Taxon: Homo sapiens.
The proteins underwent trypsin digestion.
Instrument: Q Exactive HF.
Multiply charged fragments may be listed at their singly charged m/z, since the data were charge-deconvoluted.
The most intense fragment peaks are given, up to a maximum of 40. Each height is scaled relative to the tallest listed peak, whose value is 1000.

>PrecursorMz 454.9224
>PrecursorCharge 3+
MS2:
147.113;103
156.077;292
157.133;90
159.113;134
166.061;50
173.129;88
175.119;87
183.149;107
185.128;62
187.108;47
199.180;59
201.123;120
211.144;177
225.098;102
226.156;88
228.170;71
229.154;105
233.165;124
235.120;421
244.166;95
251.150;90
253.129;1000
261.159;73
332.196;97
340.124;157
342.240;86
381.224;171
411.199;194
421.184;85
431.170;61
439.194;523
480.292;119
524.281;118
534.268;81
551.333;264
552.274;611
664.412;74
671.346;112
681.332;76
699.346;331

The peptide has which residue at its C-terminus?
That is histidine (H).

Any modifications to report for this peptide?
The answer is no.

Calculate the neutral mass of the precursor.
1361.745 Da, calculated as (m/z − 1.00728) × 3.

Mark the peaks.
y1 156.077 | y2 253.129 | y3 381.224 | y4 480.292 | y5 551.333 | y6 664.412 | b2 225.098 | b3 340.124 | b4 439.194 | b5 552.274 | b6 699.346 | y2-H2O 235.120 | b4-H2O 421.184 | b5-H2O 534.268 | b6-H2O 681.332 | a4 411.199 | a5 524.281 | a6 671.346 | int(LA-CO) 157.133 | int(LA) 185.128 | int(KP) 226.156 | int(VK) 228.170 | int(LF-CO) 233.165 | int(LF) 261.159 | int(FLA) 332.196

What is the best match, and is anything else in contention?
HSDVLFLAVKPH (99%)

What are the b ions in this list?
b2, b3, b4, b5 and b6.

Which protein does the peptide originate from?
Pyrroline-5-carboxylate reductase 1, mitochondrial (PYCR1, P32322), residues 62 to 73; the same sequence is also encoded elsewhere (other genes: 1).